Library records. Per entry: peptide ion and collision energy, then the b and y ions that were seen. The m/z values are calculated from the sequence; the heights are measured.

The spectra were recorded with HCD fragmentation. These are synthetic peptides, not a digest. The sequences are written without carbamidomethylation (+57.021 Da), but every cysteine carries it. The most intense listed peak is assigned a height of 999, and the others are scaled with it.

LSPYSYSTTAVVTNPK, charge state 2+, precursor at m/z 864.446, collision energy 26
147.11, 6 <y1+>
201.12, 28 <b2+>
244.17, 75 <y2+>
298.18, 7 <b3+>
358.21, 41 <y3+>
459.26, 58 <y4+>
461.24, 24 <b4+>
548.27, 25 <b5+>
558.32, 80 <y5+>
657.39, 56 <y6+>
711.33, 26 <b6+>
715.86, 13 <y13++>
728.43, 77 <y7+>
764.39, 999 <y14++>
798.37, 12 <b7+>
807.90, 93 <y15++>
829.48, 90 <y8+>
930.53, 107 <y9+>
1017.56, 226 <y10+>
1071.50, 7 <b10+>
1170.57, 15 <b11+>
1180.62, 144 <y11+>
1267.65, 203 <y12+>
1430.72, 44 <y13+>
1527.77, 27 <y14+>

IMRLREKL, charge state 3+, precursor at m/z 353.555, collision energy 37
132.10, 394 <y1+>
245.13, 68 <b2+>
260.20, 108 <y2+>
335.71, 349 <b5++>
400.23, 223 <b6++>
401.23, 220 <b3+>
464.28, 249 <b7++>
473.29, 999 <y7++>
514.32, 70 <b4+>
545.34, 263 <y4+>
658.42, 322 <y5+>

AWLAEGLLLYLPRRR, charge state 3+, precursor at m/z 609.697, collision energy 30
175.12, 91 <y1+>
258.12, 632 <b2+>
331.22, 4 <y2+>
349.23, 9 <y5++>
371.21, 147 <b3+>
430.76, 13 <y6++>
442.24, 34 <b4+>
487.31, 27 <y7++>
543.85, 64 <y8++>
571.29, 12 <b5+>
600.39, 36 <y9++>
628.90, 340 <y10++>
693.42, 386 <y11++>
728.94, 970 <y12++>
741.39, 6 <b7+>
785.48, 999 <y13++>
878.52, 11 <y14++>

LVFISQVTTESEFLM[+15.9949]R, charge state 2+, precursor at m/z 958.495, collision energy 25
175.12, 54 <y1+>
213.16, 200 <b2+>
322.15, 90 <y2+>
360.23, 547 <b3+>
435.24, 117 <y3+>
473.31, 153 <b4+>
560.34, 92 <b5+>
582.31, 120 <y4+>
678.83, 9 <y11++>
688.40, 163 <b6+>
711.35, 77 <y5+>
722.34, 62 <y12++>
778.88, 50 <y13++>
787.47, 271 <b7+>
798.38, 273 <y6+>
852.42, 199 <y14++>
888.52, 64 <b8+>
927.42, 197 <y7+>
989.57, 12 <b9+>
1028.47, 318 <y8+>
1118.61, 30 <b10+>
1129.52, 999 <y9+>
1205.64, 7 <b11+>
1228.59, 452 <y10+>
1356.65, 255 <y11+>
1443.68, 630 <y12+>
1481.75, 20 <b13+>
1556.76, 96 <y13+>
1703.83, 57 <y14+>

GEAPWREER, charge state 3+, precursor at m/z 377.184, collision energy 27
175.12, 65 <y1+>
187.07, 251 <b2+>
258.11, 20 <b3+>
295.16, 25 <y4++>
304.16, 105 <y2+>
388.20, 102 <y5++>
433.20, 21 <y3+>
436.72, 679 <y6++>
472.24, 999 <y7++>
536.76, 23 <y8++>
589.31, 5 <y4+>
775.38, 2 <y5+>

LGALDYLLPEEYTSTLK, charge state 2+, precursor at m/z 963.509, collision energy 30
147.11, 30 <y1+>
171.11, 98 <b2+>
242.15, 235 <b3+>
355.23, 62 <b4+>
361.24, 23 <y3+>
448.28, 49 <y4+>
470.26, 114 <b5+>
549.32, 57 <y5+>
633.32, 240 <b6+>
712.39, 56 <y6+>
746.41, 174 <b7+>
841.43, 61 <y7+>
842.94, 130 <y14++>
859.49, 39 <b8+>
970.47, 31 <y8+>
1067.53, 999 <y9+>
1180.61, 368 <y10+>
1293.69, 163 <y11+>
1456.76, 76 <y12+>
1571.78, 86 <y13+>

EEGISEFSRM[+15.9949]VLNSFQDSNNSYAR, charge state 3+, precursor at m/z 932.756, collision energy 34
175.12, 685 <y1+>
246.16, 110 <y2+>
259.09, 321 <b2+>
316.11, 499 <b3+>
496.25, 254 <y4+>
610.29, 245 <y5+>
724.34, 243 <y6+>
811.37, 911 <y7+>
926.40, 999 <y8+>
1054.45, 678 <y9+>
1184.53, 292 <y20++>
1201.52, 353 <y10+>
1281.58, 172 <b11+>
1402.60, 235 <y12+>

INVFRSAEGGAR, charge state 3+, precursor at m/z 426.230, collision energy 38
152.09, 11 <y3++>
175.12, 464 <y1+>
180.60, 8 <y4++>
228.13, 207 <b2+>
245.12, 12 <y5++>
246.16, 41 <y2+>
303.18, 63 <y3+>
359.21, 8 <b6++>
360.20, 501 <y4+>
402.21, 135 <y8++>
475.74, 408 <y9++>
489.24, 157 <y5+>
516.27, 26 <b10++>
525.28, 547 <y10++>
560.28, 158 <y6+>
582.30, 999 <y11++>
647.31, 504 <y7+>
803.41, 9 <y8+>

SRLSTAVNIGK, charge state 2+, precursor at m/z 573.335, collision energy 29
147.11, 283 <y1+>
204.13, 892 <y2+>
244.14, 52 <b2+>
273.16, 9 <b5++>
308.67, 26 <b6++>
317.22, 311 <y3+>
357.22, 15 <b3+>
358.21, 87 <b7++>
415.23, 155 <b8++>
431.26, 199 <y4+>
444.26, 24 <b4+>
471.77, 58 <b9++>
500.28, 25 <b10++>
529.82, 8 <y10++>
530.33, 50 <y5+>
545.30, 54 <b5+>
601.37, 33 <y6+>
616.34, 353 <b6+>
702.41, 24 <y7+>
715.41, 537 <b7+>
789.45, 50 <y8+>
829.45, 999 <b8+>
902.53, 72 <y9+>
942.54, 390 <b9+>
999.56, 294 <b10+>

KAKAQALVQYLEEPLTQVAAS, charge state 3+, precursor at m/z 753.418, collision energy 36
106.05, 294 <y1+>
177.09, 555 <y2+>
200.14, 123 <b2+>
248.12, 116 <y3+>
328.23, 38 <b3+>
347.19, 58 <y4+>
356.23, 72 <b7++>
405.76, 88 <b8++>
469.79, 193 <b9++>
527.33, 79 <b5+>
551.32, 200 <b10++>
598.37, 135 <b6+>
607.87, 184 <b11++>
672.39, 266 <b12++>
711.45, 255 <b7+>
736.91, 999 <b13++>
785.44, 171 <b14++>
786.44, 132 <y8+>
810.52, 282 <b8+>
841.98, 246 <b15++>
892.50, 150 <b16++>
938.58, 148 <b9+>
956.53, 244 <b17++>
1101.64, 111 <b10+>
1214.73, 53 <b11+>
1343.77, 37 <b12+>
1472.81, 79 <b13+>

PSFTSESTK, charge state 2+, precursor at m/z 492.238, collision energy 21
147.11, 94 <y1+>
185.09, 697 <b2+>
248.16, 42 <y2+>
332.16, 115 <b3+>
335.19, 107 <y3+>
400.20, 29 <y7++>
433.21, 114 <b4+>
464.24, 33 <y4+>
520.24, 22 <b5+>
551.27, 182 <y5+>
649.28, 47 <b6+>
652.31, 424 <y6+>
799.38, 999 <y7+>
886.42, 878 <y8+>

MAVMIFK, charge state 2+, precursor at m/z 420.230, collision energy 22
147.11, 64 <y1+>
203.08, 484 <b2+>
294.18, 102 <y2+>
302.15, 117 <b3+>
319.19, 50 <y5++>
407.27, 56 <y3+>
433.19, 13 <b4+>
538.31, 307 <y4+>
637.37, 866 <y5+>
708.41, 999 <y6+>

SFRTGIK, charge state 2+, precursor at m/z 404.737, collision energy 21
147.11, 528 <y1+>
235.11, 67 <b2+>
260.20, 39 <y2+>
391.21, 68 <b3+>
418.27, 31 <y4+>
549.28, 152 <b5+>
574.37, 122 <y5+>
662.36, 999 <b6+>